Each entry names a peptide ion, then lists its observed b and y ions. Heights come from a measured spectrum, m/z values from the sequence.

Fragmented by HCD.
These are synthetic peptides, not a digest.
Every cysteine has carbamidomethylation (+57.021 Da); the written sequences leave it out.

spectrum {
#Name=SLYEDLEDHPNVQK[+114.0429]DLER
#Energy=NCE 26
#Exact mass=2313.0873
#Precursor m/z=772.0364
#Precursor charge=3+
m/z  rel. int.  assignment
175.119  4  y1
201.123  16  b2
364.187  7  b3
417.246  4  y3
493.229  2  b4
606.820  3  y9++
608.256  2  b5
675.350  8  y10++
732.863  8  y11++
797.384  15  y12++
853.926  17  y13++
902.469  3  y6
911.440  45  y14++
975.961  48  y15++
1057.493  100  y16++
1212.633  10  y9
}

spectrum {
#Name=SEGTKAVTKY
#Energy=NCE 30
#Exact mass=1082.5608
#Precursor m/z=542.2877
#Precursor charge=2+
m/z  rel. int.  assignment
182.081  55  y1
217.082  100  b2
274.103  15  b3
310.176  48  y2
375.151  12  b4
411.224  21  y3
434.250  72  y8++
451.751  26  b9++
498.772  12  y9++
510.292  10  y4
574.283  30  b6
581.329  28  y5
673.352  70  b7
709.424  10  y6
774.399  81  b8
810.472  9  y7
867.493  75  y8
902.494  23  b9
}

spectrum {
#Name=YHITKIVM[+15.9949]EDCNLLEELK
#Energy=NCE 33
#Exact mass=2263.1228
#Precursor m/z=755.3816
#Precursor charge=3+
m/z  rel. int.  assignment
147.113  17  y1
260.197  22  y2
301.130  100  b2
389.239  11  y3
414.214  21  b3
515.261  4  b4
518.282  15  y4
623.810  3  b10++
631.366  16  y5
643.356  5  b5
703.826  3  b11++
705.318  2  y11++
744.450  7  y6
760.847  10  b12++
817.389  8  b13++
855.509  4  b7
858.493  9  y7
875.442  4  y14++
925.966  10  y15++
982.508  13  y16++
1018.524  12  y8
1133.551  11  y9
1262.593  9  y10
1409.629  4  y11
1508.697  3  y12
}